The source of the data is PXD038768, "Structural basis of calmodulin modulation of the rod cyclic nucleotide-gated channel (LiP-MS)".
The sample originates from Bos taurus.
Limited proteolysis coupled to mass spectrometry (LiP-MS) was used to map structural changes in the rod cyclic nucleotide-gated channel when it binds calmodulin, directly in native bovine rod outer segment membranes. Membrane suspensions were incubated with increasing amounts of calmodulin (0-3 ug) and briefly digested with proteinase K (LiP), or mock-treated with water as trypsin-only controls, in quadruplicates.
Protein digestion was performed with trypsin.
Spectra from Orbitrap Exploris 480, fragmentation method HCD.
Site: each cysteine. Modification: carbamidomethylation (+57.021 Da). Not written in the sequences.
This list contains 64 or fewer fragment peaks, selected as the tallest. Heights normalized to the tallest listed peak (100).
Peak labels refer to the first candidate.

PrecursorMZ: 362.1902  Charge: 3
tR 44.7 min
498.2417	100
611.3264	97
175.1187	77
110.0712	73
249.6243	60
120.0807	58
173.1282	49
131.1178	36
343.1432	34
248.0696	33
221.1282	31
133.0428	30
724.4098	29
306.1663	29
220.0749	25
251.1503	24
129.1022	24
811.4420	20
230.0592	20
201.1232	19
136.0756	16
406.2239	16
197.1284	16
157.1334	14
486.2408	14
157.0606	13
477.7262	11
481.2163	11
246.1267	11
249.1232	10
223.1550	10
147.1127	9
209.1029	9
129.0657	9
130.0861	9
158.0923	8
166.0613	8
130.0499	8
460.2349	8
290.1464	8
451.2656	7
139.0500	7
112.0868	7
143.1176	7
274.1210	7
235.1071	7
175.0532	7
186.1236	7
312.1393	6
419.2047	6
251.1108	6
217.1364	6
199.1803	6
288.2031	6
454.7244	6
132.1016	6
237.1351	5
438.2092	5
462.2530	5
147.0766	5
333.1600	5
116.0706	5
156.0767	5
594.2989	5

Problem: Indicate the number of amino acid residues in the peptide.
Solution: Residue count: 9.

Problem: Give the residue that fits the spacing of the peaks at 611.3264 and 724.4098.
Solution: Between the peaks lies a gap of 113.0834, matching leucine or isoleucine (L/I), for which the residue mass is 113.0841.

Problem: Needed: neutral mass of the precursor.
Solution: Multiplying (m/z − 1.00728) by 3 gives a neutral mass of 1083.549 Da.

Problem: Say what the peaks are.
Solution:
* 175.1187 = y(1) +R
* 290.1464 = y(2) +D
* 498.2417 = y(4) +HA
* 249.6243 = y(4)++
* 611.3264 = y(5) +L
* 306.1663 = y(5)++
* 724.4098 = y(6) +I
* 811.4420 = y(7) +S
* 406.2239 = y(7)++
* 486.2408 = y(8)++ +C
* 274.1210 = b(2) +LC
* 158.0923 = y(1)-NH3
* 481.2163 = y(4)-NH3
* 594.2989 = y(5)-NH3
* 477.7262 = y(8)-NH3++
* 343.1432 = b(3)-H2O
* 246.1267 = a(2)
* 333.1600 = a(3)
* 173.1282 = internal-SI-CO
* 201.1232 = internal-SI
* 209.1029 = internal-HA
* 220.0749 = internal-CS-CO
* 223.1550 = internal-LH-CO
* 230.0592 = internal-CS-H2O
* 248.0696 = internal-CS
* 251.1503 = internal-LH
* 451.2656 = internal-SILH
* 110.0712 = immonium H
* 112.0868 = immonium R-NH3
* 133.0428 = immonium C(cam)

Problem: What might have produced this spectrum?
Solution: LCSILHADR (99%)

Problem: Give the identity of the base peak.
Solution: Peak m/z 498.2417 -> y(4): the last 4 residues (HADR), charge 1+.

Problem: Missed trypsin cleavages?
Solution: The peptide contains none.

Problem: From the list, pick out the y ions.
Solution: y1, y2, y4, y5, y6, y7 and y8.

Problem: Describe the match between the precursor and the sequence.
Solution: Theory gives m/z 362.1904; the error is then -0.7 ppm.